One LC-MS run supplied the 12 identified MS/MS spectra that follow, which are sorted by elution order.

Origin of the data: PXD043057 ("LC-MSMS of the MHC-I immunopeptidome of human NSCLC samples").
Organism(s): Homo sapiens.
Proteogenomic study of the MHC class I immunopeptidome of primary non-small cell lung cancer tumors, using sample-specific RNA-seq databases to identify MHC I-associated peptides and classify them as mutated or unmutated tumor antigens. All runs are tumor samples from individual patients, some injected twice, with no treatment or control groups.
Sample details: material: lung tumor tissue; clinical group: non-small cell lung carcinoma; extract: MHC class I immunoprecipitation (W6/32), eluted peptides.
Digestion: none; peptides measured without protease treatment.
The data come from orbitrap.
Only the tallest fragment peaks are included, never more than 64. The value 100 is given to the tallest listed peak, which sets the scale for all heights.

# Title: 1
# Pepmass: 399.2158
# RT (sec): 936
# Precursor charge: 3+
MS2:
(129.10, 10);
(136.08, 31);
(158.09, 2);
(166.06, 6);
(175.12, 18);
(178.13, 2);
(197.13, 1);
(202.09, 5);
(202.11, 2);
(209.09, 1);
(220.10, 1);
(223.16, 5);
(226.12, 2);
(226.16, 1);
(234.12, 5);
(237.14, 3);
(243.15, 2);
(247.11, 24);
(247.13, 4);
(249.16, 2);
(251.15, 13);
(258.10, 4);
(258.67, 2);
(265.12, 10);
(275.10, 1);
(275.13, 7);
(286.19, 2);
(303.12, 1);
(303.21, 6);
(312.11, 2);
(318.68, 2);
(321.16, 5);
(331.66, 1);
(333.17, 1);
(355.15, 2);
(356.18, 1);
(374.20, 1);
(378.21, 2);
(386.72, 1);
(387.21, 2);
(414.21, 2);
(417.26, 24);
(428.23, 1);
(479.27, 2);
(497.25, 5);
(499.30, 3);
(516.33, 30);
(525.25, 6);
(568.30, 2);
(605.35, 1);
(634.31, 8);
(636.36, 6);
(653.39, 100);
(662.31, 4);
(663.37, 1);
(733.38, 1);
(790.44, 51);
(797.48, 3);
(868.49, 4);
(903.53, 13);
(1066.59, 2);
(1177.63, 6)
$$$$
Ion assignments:
immonium Y	136.08
y1-NH3	158.09
y1	175.12
LH-CO internal	223.16
HV internal	237.14
NK internal	243.15
HH-CO internal	247.13
LH internal	251.15
y4 2+	258.67
a2	265.12
b2-H2O	275.10
HH internal	275.13
y2-NH3	286.19
y2	303.21
y5-NH3 2+	318.68
b5-H2O 2+	331.66
HHV internal	374.20
a3	378.21
YLH internal	414.21
y3	417.26
HVNK internal	479.27
y4-NH3	499.30
y4	516.33
b4-H2O	525.25
y5-NH3	636.36
y5	653.39
b5-H2O	662.31
y6	790.44
y7	903.53
y8	1066.59
Proposed sequence: EYLHHVNKR (almost certain)
Formula: C53H82N18O14
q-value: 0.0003
Protein: Cullin-4B (CUL4B, Q13620)
Order taken from the database: none

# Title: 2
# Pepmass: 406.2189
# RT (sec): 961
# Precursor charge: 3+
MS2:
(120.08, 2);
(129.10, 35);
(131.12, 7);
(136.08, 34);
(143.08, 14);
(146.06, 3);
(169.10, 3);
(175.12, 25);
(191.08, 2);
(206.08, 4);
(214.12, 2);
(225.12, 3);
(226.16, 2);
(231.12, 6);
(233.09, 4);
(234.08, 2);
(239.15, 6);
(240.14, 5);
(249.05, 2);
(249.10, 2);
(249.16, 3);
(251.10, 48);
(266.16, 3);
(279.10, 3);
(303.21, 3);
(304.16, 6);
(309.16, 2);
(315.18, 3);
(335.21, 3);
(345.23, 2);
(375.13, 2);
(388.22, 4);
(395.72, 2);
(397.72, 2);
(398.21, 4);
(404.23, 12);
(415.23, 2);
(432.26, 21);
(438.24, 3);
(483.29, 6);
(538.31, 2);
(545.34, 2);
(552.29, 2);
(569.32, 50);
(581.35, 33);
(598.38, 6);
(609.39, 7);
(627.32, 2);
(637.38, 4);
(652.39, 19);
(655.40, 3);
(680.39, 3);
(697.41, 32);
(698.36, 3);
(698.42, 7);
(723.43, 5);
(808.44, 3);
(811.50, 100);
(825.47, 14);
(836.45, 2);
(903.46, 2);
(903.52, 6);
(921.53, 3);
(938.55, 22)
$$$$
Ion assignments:
immonium Y	136.08
y1	175.12
a2	251.10
KH internal	266.16
b2	279.10
y2	304.16
y6-H2O 2+	404.23
y3-NH3	415.23
y3	432.26
y4-NH3	552.29
y4	569.32
y5-NH3	680.39
y5	697.41
y6-NH3	808.44
y6	825.47
y7-NH3	921.53
y7	938.55
Proposed sequence: DYLQKHKER (almost certain)
Formula: C53H85N17O16
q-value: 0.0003
Protein: Tyrosine-protein kinase JAK2 (JAK2, O60674)
Order taken from the database: D1-Y2

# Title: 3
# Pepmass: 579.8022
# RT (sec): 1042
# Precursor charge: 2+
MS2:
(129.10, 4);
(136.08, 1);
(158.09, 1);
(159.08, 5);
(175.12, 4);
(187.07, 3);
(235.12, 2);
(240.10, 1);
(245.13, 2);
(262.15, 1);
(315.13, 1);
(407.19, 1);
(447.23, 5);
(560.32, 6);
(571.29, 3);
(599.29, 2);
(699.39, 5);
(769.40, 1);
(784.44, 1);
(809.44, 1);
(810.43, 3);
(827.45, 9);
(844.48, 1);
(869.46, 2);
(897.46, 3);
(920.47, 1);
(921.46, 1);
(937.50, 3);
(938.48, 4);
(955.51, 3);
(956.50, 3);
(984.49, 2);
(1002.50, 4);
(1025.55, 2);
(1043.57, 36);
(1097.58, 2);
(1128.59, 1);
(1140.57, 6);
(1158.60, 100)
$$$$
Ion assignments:
y1-NH3	158.09
a2	159.08
y1	175.12
b2	187.07
y2-NH3	245.13
y2	262.15
b3	315.13
y4	447.23
y5	560.32
parent-NH3 2+	571.29
b5	599.29
y6-NH3	699.39
b7	769.40
y7-NH3	827.45
y7	844.48
a8	869.46
b8	897.46
y8-NH3	955.51
a9	956.50
b9	984.49
y9	1043.57
parent	1158.60
Proposed sequence: DAQQRLGQSR (almost certain)
Formula: C45H79N19O17
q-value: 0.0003
Protein: Laminin subunit alpha-4 (LAMA4, Q16363)
Order taken from the database: Q4-R5

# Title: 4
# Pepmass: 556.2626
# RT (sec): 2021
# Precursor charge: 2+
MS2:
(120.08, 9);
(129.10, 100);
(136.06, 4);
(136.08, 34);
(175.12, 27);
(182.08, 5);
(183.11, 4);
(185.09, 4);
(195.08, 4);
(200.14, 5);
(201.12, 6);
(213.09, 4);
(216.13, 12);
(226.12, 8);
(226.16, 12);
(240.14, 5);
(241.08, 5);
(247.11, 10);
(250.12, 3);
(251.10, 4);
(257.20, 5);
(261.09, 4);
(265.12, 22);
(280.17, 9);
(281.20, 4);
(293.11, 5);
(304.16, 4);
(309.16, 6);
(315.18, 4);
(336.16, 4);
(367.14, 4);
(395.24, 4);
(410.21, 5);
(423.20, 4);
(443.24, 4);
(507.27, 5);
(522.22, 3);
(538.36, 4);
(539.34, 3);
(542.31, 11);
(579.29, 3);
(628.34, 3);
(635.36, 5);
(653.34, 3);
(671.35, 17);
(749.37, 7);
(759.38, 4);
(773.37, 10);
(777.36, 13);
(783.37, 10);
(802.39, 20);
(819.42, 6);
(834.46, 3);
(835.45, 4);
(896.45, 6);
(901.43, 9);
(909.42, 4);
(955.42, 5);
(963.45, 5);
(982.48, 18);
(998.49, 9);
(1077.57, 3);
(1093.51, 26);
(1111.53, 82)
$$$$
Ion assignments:
immonium Y	136.08
y1	175.12
a2	265.12
y4 2+	280.17
b2	293.11
y2	304.16
y6 2+	410.21
y3-NH3	443.24
y4-NH3	542.31
y5-NH3	671.35
y6-NH3	802.39
y6	819.42
y7	982.48
parent	1111.53
Proposed sequence: EYMEVRER (almost certain)
Formula: C46H74N14O16S
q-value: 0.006
Protein: Transmembrane emp24 domain-containing protein 2 (TMED2, Q15363)
Order taken from the database: M3-E4, V5-R6

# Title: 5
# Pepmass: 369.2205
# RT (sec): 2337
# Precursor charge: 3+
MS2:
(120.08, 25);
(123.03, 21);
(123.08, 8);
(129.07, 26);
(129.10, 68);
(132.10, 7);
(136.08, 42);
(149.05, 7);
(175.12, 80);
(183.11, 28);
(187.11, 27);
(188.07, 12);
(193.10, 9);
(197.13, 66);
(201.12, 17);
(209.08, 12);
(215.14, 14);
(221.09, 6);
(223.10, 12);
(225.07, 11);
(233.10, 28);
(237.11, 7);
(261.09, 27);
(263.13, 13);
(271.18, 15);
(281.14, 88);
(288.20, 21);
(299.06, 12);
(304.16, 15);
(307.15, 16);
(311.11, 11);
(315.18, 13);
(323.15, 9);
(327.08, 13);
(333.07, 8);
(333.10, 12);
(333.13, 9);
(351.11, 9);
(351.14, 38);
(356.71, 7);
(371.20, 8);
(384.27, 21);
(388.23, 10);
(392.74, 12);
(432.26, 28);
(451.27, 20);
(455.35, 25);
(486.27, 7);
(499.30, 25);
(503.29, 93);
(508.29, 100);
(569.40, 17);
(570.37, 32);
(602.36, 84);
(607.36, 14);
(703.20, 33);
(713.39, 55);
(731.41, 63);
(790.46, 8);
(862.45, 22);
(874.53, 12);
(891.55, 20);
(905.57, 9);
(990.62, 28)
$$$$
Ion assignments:
immonium Y	136.08
y1	175.12
a2	187.11
y2-NH3	271.18
y2	288.20
b3	371.20
VRK internal	384.27
y3	451.27
b4	499.30
y4	508.29
y5	607.36
y7-NH3	874.53
y7	891.55
y8	990.62
Proposed sequence: DVRKVGYLR (almost certain)
Formula: C49H84N16O13
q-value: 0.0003
Protein: Insulin receptor substrate 1 (IRS1, P35568)
Order taken from the database: none

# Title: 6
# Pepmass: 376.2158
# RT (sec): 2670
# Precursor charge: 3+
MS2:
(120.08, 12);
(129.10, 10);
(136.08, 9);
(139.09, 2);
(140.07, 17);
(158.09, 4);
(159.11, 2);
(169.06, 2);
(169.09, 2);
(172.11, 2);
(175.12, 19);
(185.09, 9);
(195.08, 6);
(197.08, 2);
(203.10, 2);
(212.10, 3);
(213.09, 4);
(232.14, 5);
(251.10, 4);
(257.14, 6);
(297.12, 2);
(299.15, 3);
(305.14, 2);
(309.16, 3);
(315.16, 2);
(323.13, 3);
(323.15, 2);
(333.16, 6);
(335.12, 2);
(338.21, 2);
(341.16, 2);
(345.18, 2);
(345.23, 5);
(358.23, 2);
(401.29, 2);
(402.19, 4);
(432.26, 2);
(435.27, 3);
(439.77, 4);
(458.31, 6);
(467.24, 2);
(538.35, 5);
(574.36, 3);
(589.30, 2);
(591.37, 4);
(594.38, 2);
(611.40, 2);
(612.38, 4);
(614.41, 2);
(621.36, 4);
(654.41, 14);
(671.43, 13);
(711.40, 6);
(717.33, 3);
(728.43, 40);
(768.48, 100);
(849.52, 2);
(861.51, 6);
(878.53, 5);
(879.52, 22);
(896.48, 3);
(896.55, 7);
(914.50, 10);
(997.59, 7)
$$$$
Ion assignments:
y1-NH3	158.09
y1	175.12
a2	203.10
b2-H2O	213.09
y2	232.14
y3	345.23
y4	458.31
PGRLLG internal	594.38
y5	614.41
y6-NH3	654.41
y6	671.43
y7	768.48
y8-NH3	879.52
y8	896.55
y9	997.59
Proposed sequence: ETQPGRLLGR (almost certain)
Formula: C47H83N17O15
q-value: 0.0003
Protein: Sideroflexin-4 (SFXN4, Q6P4A7)
Order taken from the database: none

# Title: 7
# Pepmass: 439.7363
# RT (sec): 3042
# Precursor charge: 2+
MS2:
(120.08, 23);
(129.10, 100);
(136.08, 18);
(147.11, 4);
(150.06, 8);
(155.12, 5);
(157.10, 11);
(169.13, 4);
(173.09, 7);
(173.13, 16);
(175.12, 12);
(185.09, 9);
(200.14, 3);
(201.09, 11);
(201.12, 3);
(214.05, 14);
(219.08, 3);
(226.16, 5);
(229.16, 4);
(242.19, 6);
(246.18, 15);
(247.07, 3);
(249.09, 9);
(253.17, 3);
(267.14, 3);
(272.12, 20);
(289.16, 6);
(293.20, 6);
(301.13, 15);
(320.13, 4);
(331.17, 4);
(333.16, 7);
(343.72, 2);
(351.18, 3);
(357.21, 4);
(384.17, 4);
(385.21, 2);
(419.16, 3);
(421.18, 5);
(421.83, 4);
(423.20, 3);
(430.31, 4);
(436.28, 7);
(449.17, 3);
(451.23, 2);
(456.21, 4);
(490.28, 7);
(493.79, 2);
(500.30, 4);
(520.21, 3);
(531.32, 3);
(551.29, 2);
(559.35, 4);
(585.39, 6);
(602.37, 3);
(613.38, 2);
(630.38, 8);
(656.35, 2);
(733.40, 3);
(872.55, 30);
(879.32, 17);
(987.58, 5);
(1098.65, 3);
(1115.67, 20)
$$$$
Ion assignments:
b2-CH4SO	185.09
y2-NH3	229.16
y2	246.18
b2	249.09
b3	320.13
y4	430.31
b4	449.17
b5-CH4SO	456.21
b5	520.21
y5	559.35
y6	630.38
Proposed sequence: TM(ox)AEALKV (highly likely)
Formula: C37H67N9O13S
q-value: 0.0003
Protein: Stromelysin-3 (MMP11, P24347)
Order taken from the database: T1-M2, K7-V8

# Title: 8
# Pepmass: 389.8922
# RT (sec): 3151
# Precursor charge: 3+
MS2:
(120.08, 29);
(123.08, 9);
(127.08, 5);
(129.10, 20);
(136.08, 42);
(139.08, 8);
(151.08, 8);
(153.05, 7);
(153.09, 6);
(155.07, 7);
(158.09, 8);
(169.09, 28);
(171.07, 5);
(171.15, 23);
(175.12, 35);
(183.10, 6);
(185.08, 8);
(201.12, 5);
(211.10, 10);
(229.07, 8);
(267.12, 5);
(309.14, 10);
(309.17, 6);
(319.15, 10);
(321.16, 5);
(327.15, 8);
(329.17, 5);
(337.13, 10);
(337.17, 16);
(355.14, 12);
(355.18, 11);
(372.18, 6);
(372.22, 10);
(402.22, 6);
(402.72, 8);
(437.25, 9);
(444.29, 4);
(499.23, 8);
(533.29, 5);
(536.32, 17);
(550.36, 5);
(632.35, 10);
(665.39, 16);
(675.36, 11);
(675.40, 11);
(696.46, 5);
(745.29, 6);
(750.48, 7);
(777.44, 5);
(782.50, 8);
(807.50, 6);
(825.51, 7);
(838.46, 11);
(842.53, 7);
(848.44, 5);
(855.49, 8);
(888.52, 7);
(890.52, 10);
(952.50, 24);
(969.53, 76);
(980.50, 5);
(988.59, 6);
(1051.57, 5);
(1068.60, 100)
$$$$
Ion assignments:
immonium Y	136.08
y1-NH3	158.09
a2	171.15
y1	175.12
y2-NH3	321.16
y3	437.25
VNYR internal	533.29
y4	536.32
b5	632.35
y5-NH3	675.40
y6-NH3	838.46
y6	855.49
y7-NH3	952.50
y7	969.53
y8-NH3	1051.57
y8	1068.60
Proposed sequence: VVNYRVVYR (almost certain)
Formula: C54H86N16O13
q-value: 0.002
Protein: Collagen alpha-1(XII) chain (COL12A1, Q99715)
Order taken from the database: Y4-R5, V7-Y8

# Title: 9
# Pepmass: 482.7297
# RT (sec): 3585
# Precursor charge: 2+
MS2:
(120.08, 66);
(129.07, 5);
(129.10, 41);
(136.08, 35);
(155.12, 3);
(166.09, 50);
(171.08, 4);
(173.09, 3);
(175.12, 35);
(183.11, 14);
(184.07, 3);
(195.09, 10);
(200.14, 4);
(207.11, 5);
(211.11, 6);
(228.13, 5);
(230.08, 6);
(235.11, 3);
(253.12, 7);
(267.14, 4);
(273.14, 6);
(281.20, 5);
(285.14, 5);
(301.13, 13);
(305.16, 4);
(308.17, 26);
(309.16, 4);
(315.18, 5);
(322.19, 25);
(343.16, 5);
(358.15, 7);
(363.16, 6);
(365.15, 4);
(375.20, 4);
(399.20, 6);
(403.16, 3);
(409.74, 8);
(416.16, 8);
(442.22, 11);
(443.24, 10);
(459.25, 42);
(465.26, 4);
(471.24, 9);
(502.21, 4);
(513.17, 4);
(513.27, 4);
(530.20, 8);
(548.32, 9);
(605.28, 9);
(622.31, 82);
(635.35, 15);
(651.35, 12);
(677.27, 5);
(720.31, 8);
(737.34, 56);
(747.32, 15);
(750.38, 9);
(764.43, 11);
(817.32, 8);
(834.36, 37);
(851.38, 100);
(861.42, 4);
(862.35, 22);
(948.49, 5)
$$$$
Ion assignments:
immonium F	120.08
immonium Y	136.08
y1	166.09
y2-H2O	235.11
y2	253.12
b3	308.17
GHY internal	358.15
a4	443.24
b4	471.24
Proposed sequence: IGHYPGSSF (almost certain)
Formula: C45H61N11O13
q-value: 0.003
Protein: Protein TMEPAI (PMEPA1, Q969W9)
Order taken from the database: I1-H3, P5-S7

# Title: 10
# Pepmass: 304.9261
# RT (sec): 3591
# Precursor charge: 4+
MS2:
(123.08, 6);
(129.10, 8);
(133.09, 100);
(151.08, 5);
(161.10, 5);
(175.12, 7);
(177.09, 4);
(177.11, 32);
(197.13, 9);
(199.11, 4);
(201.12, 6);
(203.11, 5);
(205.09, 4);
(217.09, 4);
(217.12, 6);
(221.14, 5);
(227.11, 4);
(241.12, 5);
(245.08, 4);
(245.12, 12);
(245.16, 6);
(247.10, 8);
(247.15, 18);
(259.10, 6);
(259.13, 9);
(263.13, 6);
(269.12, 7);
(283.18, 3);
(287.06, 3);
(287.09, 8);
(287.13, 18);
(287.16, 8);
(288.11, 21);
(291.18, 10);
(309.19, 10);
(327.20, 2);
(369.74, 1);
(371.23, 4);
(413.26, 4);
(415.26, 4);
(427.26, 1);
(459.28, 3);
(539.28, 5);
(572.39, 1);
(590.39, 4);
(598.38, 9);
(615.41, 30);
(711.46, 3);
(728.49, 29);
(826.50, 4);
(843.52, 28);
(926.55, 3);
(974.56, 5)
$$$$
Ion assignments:
y1	175.12
y3-NH3	413.26
y5-NH3	598.38
y5	615.41
y6-NH3	711.46
y6	728.49
y7-NH3	826.50
y7	843.52
y8	974.56
Proposed sequence: ELMDLGKVRR (almost certain)
Formula: C51H93N17O15S
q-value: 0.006
Order taken from the database: E1-L2, G6-R9

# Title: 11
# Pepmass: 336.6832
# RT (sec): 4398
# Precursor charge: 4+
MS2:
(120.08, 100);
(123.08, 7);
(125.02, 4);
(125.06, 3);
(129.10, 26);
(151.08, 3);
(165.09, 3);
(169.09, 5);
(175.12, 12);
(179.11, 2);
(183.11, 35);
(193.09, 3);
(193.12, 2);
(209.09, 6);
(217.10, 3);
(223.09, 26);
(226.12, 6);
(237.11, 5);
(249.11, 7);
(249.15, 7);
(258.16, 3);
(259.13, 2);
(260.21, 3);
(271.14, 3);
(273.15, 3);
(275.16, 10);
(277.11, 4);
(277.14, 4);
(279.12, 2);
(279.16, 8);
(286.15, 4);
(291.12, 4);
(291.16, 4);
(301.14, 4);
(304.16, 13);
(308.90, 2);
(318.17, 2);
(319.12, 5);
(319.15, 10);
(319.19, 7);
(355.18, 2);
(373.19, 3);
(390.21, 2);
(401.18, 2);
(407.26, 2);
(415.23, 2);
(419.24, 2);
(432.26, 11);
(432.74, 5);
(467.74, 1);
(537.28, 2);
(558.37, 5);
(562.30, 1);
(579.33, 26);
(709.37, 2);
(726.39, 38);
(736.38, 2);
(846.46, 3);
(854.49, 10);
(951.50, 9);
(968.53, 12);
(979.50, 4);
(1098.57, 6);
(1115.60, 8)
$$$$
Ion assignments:
immonium F	120.08
y1	175.12
y2-H2O	286.15
y2	304.16
FNK internal	390.21
y3-NH3	415.23
y6-NH3 2+	419.24
y3	432.26
FNKF internal	537.28
y4-NH3	562.30
y4	579.33
y5-NH3	709.37
y5	726.39
y6	854.49
y7-NH3	951.50
y7	968.53
y8-NH3	1098.57
y8	1115.60
Proposed sequence: EVFNKFFKER (almost certain)
Formula: C64H94N16O16
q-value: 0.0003
Protein: FACT complex subunit SPT16 (SUPT16H, Q9Y5B9)
Order taken from the database: E1-V2

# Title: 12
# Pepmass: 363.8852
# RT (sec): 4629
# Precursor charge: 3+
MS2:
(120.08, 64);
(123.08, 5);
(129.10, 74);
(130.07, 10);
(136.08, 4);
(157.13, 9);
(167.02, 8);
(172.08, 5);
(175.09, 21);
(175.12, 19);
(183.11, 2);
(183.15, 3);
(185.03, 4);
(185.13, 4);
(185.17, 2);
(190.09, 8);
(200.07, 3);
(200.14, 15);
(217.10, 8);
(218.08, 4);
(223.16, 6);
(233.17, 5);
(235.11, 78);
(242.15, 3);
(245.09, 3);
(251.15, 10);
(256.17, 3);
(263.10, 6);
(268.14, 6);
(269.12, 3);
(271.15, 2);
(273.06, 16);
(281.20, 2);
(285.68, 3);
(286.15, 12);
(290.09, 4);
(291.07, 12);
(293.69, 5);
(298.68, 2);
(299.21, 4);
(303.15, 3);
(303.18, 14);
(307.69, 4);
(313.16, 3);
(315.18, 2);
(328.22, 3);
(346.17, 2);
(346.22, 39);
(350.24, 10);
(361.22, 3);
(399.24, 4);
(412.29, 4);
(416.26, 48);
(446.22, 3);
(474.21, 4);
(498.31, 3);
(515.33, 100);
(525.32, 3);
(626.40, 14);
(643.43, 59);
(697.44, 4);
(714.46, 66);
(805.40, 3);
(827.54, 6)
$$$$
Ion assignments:
immonium F	120.08
IA-CO internal	157.13
y1	175.12
IA internal	185.13
AK internal	200.14
a2	235.11
IQ internal	242.15
b2-H2O	245.09
b2	263.10
y2-NH3	286.15
AKV internal	299.21
y2	303.18
y3-NH3	399.24
IAKV internal	412.29
y3	416.26
y4-NH3	498.31
y4	515.33
y5-NH3	626.40
y5	643.43
y6-NH3	697.44
y6	714.46
y7	827.54
Proposed sequence: DFIAKVIQR (almost certain)
Formula: C50H84N14O13
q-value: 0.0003
Protein: Collagen alpha-3(VI) chain (COL6A3, P12111)
Order taken from the database: D1-F2